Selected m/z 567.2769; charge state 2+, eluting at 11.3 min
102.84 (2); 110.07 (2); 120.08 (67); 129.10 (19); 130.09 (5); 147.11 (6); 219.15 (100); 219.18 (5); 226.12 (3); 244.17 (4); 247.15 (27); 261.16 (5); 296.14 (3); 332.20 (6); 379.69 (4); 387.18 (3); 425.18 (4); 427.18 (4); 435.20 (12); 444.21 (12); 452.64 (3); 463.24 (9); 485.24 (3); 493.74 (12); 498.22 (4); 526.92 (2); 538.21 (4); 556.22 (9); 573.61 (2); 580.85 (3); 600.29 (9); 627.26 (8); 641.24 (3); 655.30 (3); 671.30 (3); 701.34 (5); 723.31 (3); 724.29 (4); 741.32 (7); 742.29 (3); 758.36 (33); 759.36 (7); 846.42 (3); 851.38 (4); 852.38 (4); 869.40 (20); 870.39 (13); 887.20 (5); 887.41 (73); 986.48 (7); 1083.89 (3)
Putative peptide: FVEGTHMANK
Match confidence: 99%
Formula: C49H76N14O15S | Calculated mass: 1132.5335 Da | Precursor error: +5.0 ppm | Share of listed intensity explained: 80% | Backbone bonds with an ion: 9 of 9 | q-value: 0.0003 | From protein: ATP-binding protein (SAMN02745219_01082, A0A1M6E0A6) | Position in protein: 294-303 | Precursor neutral mass: 1132.539 Da | Cleavage: one end was not made by the enzyme
Ion assignments: 110.07 is immonium H; 120.08 is immonium F; 129.10 is y1-H2O; 130.09 is y1-NH3; 147.11 is y1; 219.15 is a2; 247.15 is b2; 261.16 is y2; 296.14 is int(GTH); 332.20 is y3; 379.69 is y7²⁺; 425.18 is int(EGTH); 435.20 is y8-H2O²⁺; 444.21 is y8²⁺; 463.24 is y4; 493.74 is y9²⁺; 600.29 is y5; 701.34 is y6; 758.36 is y7; 869.40 is y8-H2O; 870.39 is y8-NH3; 887.41 is y8; 986.48 is y9

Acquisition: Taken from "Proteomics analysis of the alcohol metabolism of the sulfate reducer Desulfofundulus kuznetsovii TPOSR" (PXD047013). Species of origin: Desulfofundulus sp. TPOSR. Recorded for this sample: strain: TPOSR (DSM 110707); genome: GCF_011393055.1; material: cells; treatment: lactate (20 mM) as electron donor; time: mid-exponential phase. The digesting enzyme was trypsin. For these measurements the instrument was Orbitrap Exploris 480 and fragmentation was done by HCD.